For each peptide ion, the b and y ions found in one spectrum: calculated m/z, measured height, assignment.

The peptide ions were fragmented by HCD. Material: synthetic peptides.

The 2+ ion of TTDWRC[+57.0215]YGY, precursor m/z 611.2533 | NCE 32
1120.452 / 149 <y8>
1040.425 / 141 <b8>
1019.404 / 999 <y7>
983.404 / 78 <b7>
904.377 / 722 <y6>
820.341 / 69 <b6>
718.298 / 219 <y5>
660.310 / 47 <b5>
318.130 / 70 <b3>
239.103 / 210 <y2>
203.103 / 212 <b2>
182.081 / 459 <y1>

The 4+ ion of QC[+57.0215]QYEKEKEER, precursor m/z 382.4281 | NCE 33
690.342 / 778 <y5>
561.299 / 781 <y4>
555.775 / 264 <y8^2+>
474.243 / 228 <y7^2+>
433.204 / 979 <y3>
409.722 / 452 <y6^2+>
370.852 / 344 <y8^3+>
304.162 / 999 <y2>
175.119 / 550 <y1>

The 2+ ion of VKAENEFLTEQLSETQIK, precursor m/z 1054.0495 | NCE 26
1879.928 / 410 <y16>
1847.902 / 90 <b16>
1808.891 / 202 <y15>
1719.844 / 70 <b15>
1679.849 / 380 <y14>
1618.796 / 157 <b14>
1565.806 / 203 <y13>
1489.753 / 109 <b13>
1436.763 / 660 <y12>
1402.721 / 214 <b12>
1289.695 / 711 <y11>
1176.611 / 999 <y10>
1161.579 / 143 <b10>
1075.563 / 395 <y9>
1032.536 / 183 <b9>
1004.515 / 356 <y17^2+>
980.997 / 160 <b17^2+>
946.520 / 334 <y8>
940.468 / 103 <y16^2+>
931.488 / 405 <b8>
924.455 / 202 <b16^2+>
860.425 / 57 <b15^2+>
818.462 / 265 <y7>
818.404 / 169 <b7>
705.378 / 438 <y6>
671.336 / 248 <b6>
618.346 / 115 <y5>
542.293 / 116 <b5>
489.303 / 291 <y4>
428.250 / 168 <b4>
388.255 / 148 <y3>
299.208 / 56 <b3>
260.197 / 160 <y2>
228.171 / 176 <b2>
147.113 / 105 <y1>